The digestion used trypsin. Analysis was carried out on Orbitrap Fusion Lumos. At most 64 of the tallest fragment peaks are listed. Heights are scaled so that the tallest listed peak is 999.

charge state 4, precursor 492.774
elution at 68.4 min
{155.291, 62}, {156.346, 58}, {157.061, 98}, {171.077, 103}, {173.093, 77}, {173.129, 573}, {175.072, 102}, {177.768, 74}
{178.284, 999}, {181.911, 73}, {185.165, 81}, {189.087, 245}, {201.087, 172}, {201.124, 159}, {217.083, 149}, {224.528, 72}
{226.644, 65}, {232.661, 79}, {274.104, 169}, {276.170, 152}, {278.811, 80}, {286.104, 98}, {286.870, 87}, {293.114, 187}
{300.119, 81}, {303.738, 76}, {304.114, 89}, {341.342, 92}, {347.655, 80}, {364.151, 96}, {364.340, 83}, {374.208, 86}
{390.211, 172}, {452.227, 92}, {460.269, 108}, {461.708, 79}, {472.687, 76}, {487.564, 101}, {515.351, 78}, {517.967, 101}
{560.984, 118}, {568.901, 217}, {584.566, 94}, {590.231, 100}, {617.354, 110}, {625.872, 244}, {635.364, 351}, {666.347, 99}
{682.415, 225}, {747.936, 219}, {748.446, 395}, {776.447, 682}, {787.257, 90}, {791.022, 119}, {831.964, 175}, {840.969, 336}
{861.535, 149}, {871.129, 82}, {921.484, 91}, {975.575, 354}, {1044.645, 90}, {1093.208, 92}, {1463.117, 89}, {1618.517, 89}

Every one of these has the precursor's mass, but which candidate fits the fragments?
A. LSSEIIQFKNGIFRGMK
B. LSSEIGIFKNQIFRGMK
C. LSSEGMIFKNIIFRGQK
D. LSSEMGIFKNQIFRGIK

C, i.e. LSSEGMIFKNIIFRGQK.

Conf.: confident
Assignments: 776.447 y13++, 173.129 a2, 748.446 y6, 975.575 y8, 635.364 y5, 840.969 y14++, 189.087 internal-SE-CO, 625.872 y10++, 682.415 y11++, 747.936 y12++, 831.964 y14-H2O++, 390.211 internal-FKN, 274.104 internal-SEG, 201.124 b2, 276.170 internal-FK, 861.535 y7, 217.083 internal-SE, 560.984 y14+++, 617.354 y10-NH3++, 175.072 internal-SS, 517.967 y13+++, 157.061 internal-SS-H2O, 286.104 internal-SSE-H2O, 304.114 internal-SSE